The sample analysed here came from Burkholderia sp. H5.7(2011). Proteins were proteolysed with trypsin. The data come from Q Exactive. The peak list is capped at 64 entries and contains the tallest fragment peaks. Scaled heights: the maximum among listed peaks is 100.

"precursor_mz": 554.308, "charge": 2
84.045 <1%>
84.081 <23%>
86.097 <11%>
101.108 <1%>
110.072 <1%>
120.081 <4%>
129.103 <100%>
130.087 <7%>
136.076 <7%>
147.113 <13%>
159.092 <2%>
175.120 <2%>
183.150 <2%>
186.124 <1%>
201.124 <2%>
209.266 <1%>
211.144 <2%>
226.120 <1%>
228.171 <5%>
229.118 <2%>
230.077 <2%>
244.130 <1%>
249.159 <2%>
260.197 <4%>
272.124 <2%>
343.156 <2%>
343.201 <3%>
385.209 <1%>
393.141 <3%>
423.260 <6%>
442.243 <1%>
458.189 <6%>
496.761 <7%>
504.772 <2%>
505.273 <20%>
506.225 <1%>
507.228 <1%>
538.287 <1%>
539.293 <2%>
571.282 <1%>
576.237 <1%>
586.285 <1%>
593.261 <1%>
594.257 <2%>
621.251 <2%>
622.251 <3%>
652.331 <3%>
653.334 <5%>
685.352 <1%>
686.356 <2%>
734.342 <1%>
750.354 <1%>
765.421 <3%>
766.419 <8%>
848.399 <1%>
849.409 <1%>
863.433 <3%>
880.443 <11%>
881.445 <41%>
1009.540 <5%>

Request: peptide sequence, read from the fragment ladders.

Neutral mass 1106.601 Da (precursor m/z 554.308, 2+).

y ladder from the C-terminus, baseline water + proton = 19.018:
y1 147.113: +128.095 = K
y2 260.197: +113.084 = L/I
y3 423.260: +163.063 = Y
y4 538.287: +115.027 = D
y5 652.331: +114.044 = N
y6 765.421: +113.090 = L/I
y7 880.443: +115.022 = D
How far from the last y ion to MH+? 227.17 = possibly K + V (order not shown)

b fragments, read from the N-terminus, starting with one proton (1.007):
b2 228.171: +227.164 = possibly K + V (order not shown)
b3 343.201: +115.030 = D
b? 685.352: +342.151 = a stretch that the mass alone does not identify
(MH+ - H2O) less the final b ion: 404.25 = a stretch that the mass alone does not identify

So far the sequence reads [gap 227.164]DLNDYLK, with masses in place of the unread parts. Read L as L or I.

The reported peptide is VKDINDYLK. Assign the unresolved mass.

227.164: VK, 227.163 by calculation
Peptide mass: 1106.597 Da (calculated).

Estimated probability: 0.99
Peaks accounted for: 84.08 [immonium K-17] | 86.10 [immonium L/I] | 101.11 [immonium K] | 129.10 [y1-18] | 130.09 [y1-17] | 136.08 [immonium Y] | 147.11 [y1] | 211.14 [b2-17] | 228.17 [b2] | 260.20 [y2] | 343.20 [b3] | 393.14 [internal NDY] | 423.26 [y3] | 458.19 [internal DIND] | 504.77 [y8^2+] | 506.23 [internal INDY] | 538.29 [y4] | 652.33 [y5] | 685.35 [b6] | 765.42 [y6] | 880.44 [y7]